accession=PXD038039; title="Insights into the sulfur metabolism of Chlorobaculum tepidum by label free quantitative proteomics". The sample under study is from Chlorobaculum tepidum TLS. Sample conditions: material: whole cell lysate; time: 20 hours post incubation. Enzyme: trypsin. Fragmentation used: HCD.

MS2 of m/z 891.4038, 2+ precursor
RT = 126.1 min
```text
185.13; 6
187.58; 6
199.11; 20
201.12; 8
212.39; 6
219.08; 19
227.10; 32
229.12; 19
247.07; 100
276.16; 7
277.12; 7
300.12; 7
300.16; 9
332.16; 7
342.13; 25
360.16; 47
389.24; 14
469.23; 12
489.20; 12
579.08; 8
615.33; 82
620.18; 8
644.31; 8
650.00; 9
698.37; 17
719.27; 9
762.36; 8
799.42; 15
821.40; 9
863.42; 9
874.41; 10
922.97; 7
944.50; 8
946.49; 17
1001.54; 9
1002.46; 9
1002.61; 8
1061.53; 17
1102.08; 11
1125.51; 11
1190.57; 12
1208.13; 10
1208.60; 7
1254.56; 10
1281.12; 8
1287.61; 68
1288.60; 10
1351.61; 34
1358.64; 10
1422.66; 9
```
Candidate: MDIAPEDFTM(ox)PELEK
Assignment confidence: firm
Mods: oxidation on M10
Molecular formula: C77H120N16O28S2
Calculated monoisotopic mass: 1780.7899 Da
Precursor mass error: +1.7 ppm
Intensity explained: 74%
Bonds covered: 10 of 14
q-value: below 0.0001
From protein: GTPase Obg (obg, Q8KAF0)
Taxon: Chlorobaculum tepidum
Measured neutral mass: 1780.793 Da
Order taken from the database: M1-D2, D7-F8, P11-E12, E14-K15
Marked peaks:
```text
185.13; 6 int IA
187.58; 6 unassigned
199.11; 20 int PE-CO
201.12; 8 int DI-CO
212.39; 6 unassigned
219.08; 19 a2
227.10; 32 int PE
229.12; 19 int DI
247.07; 100 b2
276.16; 7 y2
277.12; 7 unassigned
300.12; 7 unassigned
300.16; 9 int DIA
332.16; 7 a3
342.13; 25 int PED
360.16; 47 b3
389.24; 14 y3
469.23; 12 int PELE
489.20; 12 int PEDF
579.08; 8 unassigned
615.33; 82 y5
620.18; 8 unassigned
644.31; 8 unassigned
650.00; 9 unassigned
698.37; 17 y6-CH4SO
719.27; 9 unassigned
762.36; 8 y6
799.42; 15 y7-CH4SO
821.40; 9 unassigned
863.42; 9 y7
874.41; 10 unassigned
922.97; 7 unassigned
944.50; 8 unassigned
946.49; 17 y8-CH4SO
1001.54; 9 unassigned
1002.46; 9 unassigned
1002.61; 8 unassigned
1061.53; 17 unassigned
1102.08; 11 unassigned
1125.51; 11 y9
1190.57; 12 unassigned
1208.13; 10 unassigned
1208.60; 7 unassigned
1254.56; 10 y10
1281.12; 8 unassigned
1287.61; 68 y11-CH4SO
1288.60; 10 unassigned
1351.61; 34 y11
1358.64; 10 y12-CH4SO
1422.66; 9 unassigned
```